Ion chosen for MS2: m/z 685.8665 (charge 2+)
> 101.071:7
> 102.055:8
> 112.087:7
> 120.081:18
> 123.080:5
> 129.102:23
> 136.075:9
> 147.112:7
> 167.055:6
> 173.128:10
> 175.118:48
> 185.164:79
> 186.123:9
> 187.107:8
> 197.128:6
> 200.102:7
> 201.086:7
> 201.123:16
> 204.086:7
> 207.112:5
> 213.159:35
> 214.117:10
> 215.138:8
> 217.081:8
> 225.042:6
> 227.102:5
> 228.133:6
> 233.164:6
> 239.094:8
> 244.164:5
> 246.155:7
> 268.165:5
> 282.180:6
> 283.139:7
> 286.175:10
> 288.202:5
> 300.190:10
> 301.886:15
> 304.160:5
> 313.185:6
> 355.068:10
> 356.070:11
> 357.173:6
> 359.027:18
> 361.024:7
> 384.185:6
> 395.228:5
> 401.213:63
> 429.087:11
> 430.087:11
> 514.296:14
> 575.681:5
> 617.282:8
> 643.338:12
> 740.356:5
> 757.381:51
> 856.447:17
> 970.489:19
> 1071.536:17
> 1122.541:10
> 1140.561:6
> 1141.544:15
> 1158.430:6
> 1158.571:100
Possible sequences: {"VISTNVNEIPER": 0.99}
Modified residues: none | Elemental formula: C58H99N17O21 | Monoisotopic mass: 1369.7201 Da | Mass error: -1.2 ppm | Bond coverage: 10 of 11 | From protein: Hemicentin-1 (HMCN1, A0A2B4SKM3) | Protein's organism: Stylophora pistillata
Assignments: y10 (1158.571), a2 (185.164), y3 (401.213), y6 (757.381), y1 (175.118), b2 (213.159), y8 (970.489), y9 (1071.536), y7 (856.447), internal-IS (201.123), y10-NH3 (1141.544), y4 (514.296), y5 (643.338), internal-IS-CO (173.128), b3 (300.190), internal-NV (214.117), internal-NV-CO (186.123), imm(E) (102.055), imm(R-NH3) (112.087), y3-NH3 (384.185), b3-H2O (282.180), internal-NEI (357.173), y10-H2O (1140.561), y2 (304.160), y6-NH3 (740.356), internal-PE (227.102)

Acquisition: Organism(s): Stylophora pistillata. Conditions of this sample: material: skeleton (cleaned skeletal powder); treatment: BS3 cross-linking; extract: EDTA-insoluble skeletal organic matrix. enzyme=trypsin. Measurements were performed with Q Exactive HF as the instrument.